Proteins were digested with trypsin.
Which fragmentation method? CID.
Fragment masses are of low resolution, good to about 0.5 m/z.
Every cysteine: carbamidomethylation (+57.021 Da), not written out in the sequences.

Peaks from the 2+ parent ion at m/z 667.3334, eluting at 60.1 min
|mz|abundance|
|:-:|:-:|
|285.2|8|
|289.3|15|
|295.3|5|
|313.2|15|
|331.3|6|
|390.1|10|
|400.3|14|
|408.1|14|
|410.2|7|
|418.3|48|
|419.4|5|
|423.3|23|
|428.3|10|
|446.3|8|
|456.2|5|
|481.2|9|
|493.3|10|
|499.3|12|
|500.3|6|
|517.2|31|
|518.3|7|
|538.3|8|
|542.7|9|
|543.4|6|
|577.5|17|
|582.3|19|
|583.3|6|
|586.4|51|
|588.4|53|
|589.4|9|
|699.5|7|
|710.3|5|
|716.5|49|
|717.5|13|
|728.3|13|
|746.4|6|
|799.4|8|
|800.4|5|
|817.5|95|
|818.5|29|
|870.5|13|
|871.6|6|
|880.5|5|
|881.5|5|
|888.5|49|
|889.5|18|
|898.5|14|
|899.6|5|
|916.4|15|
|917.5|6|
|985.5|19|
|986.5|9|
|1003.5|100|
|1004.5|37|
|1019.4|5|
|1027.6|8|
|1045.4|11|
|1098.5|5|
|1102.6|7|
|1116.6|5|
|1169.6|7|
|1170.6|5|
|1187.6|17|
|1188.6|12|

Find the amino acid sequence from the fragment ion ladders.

Precursor record: m/z 667.3334 | charge 2+ | neutral mass 1332.652 Da.

The y series goes from the C-terminus, and its starting value is water plus a proton (19.018):
y ion 289.3: +270.3 = tentatively N + R, order unknown
y ion 418.3: +129.0 = E
y ion 588.4: +170.1 = tentatively A + V, or G + L/I, order unknown
y ion 716.5: +128.1 = K/Q
y ion 817.5: +101.0 = T
y ion 888.5: +71.0 = A
y ion 1003.5: +115.0 = D
y ion 1102.6: +99.1 = V
What remains between the final y ion and the whole peptide (MH+)? 231.1 = tentatively A + C(+57.02), order unknown

b series, read from the N-terminus, beginning at a proton (1.007):
b ion 331.3: +330.3 = a gap, left open
b ion 446.3: +115.0 = D
b ion 746.4: +300.1 = tentatively H + Y, or N + W, order unknown
b ion 916.4: +170.0 = tentatively A + V, or G + L/I, order unknown
b ion 1045.4: +129.0 = E
b ion 1116.6: +71.2 = A
b ion 1187.6: +71.0 = A
From the last b ion to the whole peptide (MH+, less water): 128.0 = K/Q

Together the steps give [231.1 Da]VDAT(K/Q)[170.0 Da]EAA(K/Q), with each open stretch written as its mass.

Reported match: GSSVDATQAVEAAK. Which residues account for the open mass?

231.1 = GSS (calculated 231.086)
170.0 = AV (calculated 170.106)
Calculated mass 1332.652 Da; observed 1332.652 Da.

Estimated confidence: almost certain, 99%
Peak assignments: 289.3 [y3], 313.2 [b4-H2O], 331.3 [b4], 400.3 [y4-H2O or y8-H2O^2], 418.3 [y4], 419.4 [y4 13C], 428.3 [b5-H2O], 446.3 [b5], 493.3 [y10-H2O^2], 499.3 [b6-H2O], 517.2 [b6 or y5], 586.4 [y12-H2O^2], 588.4 [y6], 589.4 [y6 13C], 699.5 [y7-NH3], 716.5 [y7], 717.5 [y7 13C], 728.3 [b8-H2O], 746.4 [b8], 799.4 [b9-H2O or y8-H2O], 817.5 [y8], 818.5 [y8 13C], 870.5 [y9-H2O], 888.5 [y9], 889.5 [y9 13C], 898.5 [b10-H2O], 899.6 [b10-H2O 13C], 916.4 [b10], 917.5 [b10 13C], 985.5 [y10-H2O], 1003.5 [y10], 1004.5 [y10 13C], 1027.6 [b11-H2O], 1045.4 [b11], 1098.5 [b12-H2O], 1102.6 [y11], 1116.6 [b12], 1169.6 [b13-H2O], 1187.6 [b13], 1188.6 [b13 13C]